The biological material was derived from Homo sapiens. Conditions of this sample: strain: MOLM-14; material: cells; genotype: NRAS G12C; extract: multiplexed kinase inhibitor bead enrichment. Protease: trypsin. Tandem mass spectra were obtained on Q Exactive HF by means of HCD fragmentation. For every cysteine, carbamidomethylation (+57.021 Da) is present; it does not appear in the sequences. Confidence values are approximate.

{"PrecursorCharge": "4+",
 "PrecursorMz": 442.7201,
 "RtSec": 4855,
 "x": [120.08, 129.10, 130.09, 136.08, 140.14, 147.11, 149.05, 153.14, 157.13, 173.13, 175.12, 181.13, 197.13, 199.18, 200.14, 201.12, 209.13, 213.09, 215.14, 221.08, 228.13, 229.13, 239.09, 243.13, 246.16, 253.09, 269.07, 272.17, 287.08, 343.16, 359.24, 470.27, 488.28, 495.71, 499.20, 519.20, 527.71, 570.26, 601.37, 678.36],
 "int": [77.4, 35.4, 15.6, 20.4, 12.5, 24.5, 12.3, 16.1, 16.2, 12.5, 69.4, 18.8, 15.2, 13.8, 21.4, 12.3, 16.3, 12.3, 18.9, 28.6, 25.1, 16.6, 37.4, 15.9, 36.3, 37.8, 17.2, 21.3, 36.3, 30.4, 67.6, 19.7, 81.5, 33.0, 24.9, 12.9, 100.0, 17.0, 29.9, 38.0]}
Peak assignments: y(1) +R at 175.12 | y(2) +A at 246.16 | y(3) +I at 359.24 | y(4) +E at 488.28 | y(5) +L at 601.37 | b(2) +DH at 253.09 | b(8)^2+ at 499.20 | b(9)^2+ +G at 527.71 | y(2)-NH3 at 229.13 | y(4)-H2O at 470.27 | b(9)-NH3^2+ at 519.20 | LE-CO internal at 215.14 | LE internal at 243.13 | immonium F at 120.08
Putative peptide: DHM[Oxidation]AQHFNGLLEIAR - 0.99
PTMs: oxidation on M3
Bond coverage: 8 of 14
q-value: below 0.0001
Measured neutral mass: 1766.851 Da
Stretches of unproven order: D1-H2, M3-N8